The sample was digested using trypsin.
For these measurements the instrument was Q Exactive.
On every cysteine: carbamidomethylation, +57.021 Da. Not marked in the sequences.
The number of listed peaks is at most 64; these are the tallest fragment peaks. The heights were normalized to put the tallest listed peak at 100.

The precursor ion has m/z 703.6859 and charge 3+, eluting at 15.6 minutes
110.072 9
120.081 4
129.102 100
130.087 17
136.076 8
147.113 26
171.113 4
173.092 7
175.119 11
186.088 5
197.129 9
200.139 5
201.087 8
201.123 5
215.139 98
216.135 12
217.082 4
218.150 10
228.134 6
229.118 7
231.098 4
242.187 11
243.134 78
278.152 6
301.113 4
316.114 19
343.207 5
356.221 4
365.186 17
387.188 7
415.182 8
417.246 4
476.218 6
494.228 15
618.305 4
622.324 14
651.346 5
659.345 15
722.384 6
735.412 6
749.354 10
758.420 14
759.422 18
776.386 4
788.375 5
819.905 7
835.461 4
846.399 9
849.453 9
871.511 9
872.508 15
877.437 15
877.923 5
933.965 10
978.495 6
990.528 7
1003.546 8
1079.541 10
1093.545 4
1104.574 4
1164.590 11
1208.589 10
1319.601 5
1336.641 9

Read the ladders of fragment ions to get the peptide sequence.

With a charge of 3+, the precursor at m/z 703.6859 amounts to 2108.036 Da as a neutral molecule.

y-ion series, C-terminus onward, starting at 19.018 (water plus a proton):
y1 147.113: +128.095 = K
y2 278.152: +131.039 = M
y3 365.186: +87.034 = S
y4 494.228: +129.042 = E
y5 622.324: +128.096 = K
y6 735.412: +113.088 = L/I
y7 849.453: +114.041 = N
y8 978.495: +129.042 = E
y9 1079.541: +101.046 = T
y10 1208.589: +129.048 = E
y11 1336.641: +128.052 = Q
Delta mass, final y ion to intact peptide (MH+): 772.40 = a gap, not read here

b ions read from the N-terminal end; the starting point is a proton (1.007):
b2 243.134: +242.127 = a gap, perhaps E + L/I, or K + N
b3 356.221: +113.087 = L/I

Between the cleavages of b 356.221 and y 1336.641, by the precursor mass: 417.19 = a gap, not read here

Partial sequence: <gap 242.127>L<gap 417.19>QETENLKESMK. L stands for leucine or isoleucine, which have the same mass.

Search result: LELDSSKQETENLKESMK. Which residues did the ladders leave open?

- LE: calculated 242.127, observed 242.127
- DSSK: calculated 417.186, observed 417.19
Peptide mass: 2108.031 Da (calculated).

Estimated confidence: 0.99
Peak assignments:
* 129.102 = y1-H2O
* 130.087 = y1-NH3
* 147.113 = y1
* 200.139 = int. NL-CO
* 201.123 = int. LD-CO
* 215.139 = a2
* 216.135 = int. SK
* 217.082 = int. ES
* 228.134 = int. NL
* 229.118 = int. LD
* 231.098 = int. ET
* 242.187 = int. LK
* 243.134 = b2
* 278.152 = y2
* 356.221 = b3
* 365.186 = y3
* 476.218 = y4-H2O
* 494.228 = y4
* 622.324 = y5
* 735.412 = y6
* 776.386 = y13²⁺
* 819.905 = y14²⁺
* 849.453 = y7
* 933.965 = y16²⁺
* 978.495 = y8
* 1079.541 = y9
* 1208.589 = y10
* 1336.641 = y11